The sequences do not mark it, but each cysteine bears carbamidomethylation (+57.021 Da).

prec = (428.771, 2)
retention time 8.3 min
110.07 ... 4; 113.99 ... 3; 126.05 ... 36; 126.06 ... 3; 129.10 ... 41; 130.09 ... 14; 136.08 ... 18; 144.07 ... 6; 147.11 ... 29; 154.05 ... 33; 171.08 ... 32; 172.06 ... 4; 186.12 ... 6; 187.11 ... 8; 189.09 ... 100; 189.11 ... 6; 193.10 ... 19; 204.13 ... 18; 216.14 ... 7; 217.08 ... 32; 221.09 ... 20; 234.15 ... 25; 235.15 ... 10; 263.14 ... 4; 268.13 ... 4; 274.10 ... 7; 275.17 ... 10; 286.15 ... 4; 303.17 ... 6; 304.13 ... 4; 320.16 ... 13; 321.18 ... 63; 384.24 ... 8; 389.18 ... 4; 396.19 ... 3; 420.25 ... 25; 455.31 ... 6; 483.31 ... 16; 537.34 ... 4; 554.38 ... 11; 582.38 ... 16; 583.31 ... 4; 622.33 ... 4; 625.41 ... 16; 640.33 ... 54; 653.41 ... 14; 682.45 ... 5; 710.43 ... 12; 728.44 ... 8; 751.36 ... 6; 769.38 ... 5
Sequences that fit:
#1 RVQVVAGK (0.99)
Modifications: none; Matched intensity: 26%; Protein's organism: Homo sapiens; Measured neutral mass: 855.527 Da; Order taken from the database: R1-Q3
Fragment matches: [(129.10, "y1-H2O"), (147.11, "y1"), (204.13, "y2"), (483.31, "b4"), (582.38, "b5"), (653.41, "b6"), (130.09, "y1-NH3"), (710.43, "b7"), (554.38, "a5"), (275.17, "y3"), (384.24, "b3"), (187.11, "y2-NH3"), (455.31, "a4"), (186.12, "y2-H2O")]

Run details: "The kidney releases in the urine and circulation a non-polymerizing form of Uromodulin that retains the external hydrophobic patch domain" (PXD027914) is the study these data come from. Material from Homo sapiens was analysed. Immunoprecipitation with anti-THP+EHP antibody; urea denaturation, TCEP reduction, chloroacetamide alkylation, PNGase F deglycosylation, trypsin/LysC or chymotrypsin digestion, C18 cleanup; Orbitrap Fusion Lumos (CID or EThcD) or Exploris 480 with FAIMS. Sample conditions: material: urine; method: Orbitrap Exploris 480, FAIMS 3 compensation voltages, 180 min gradient. Cleavage enzyme: trypsin. Note that fragmentation was by HCD.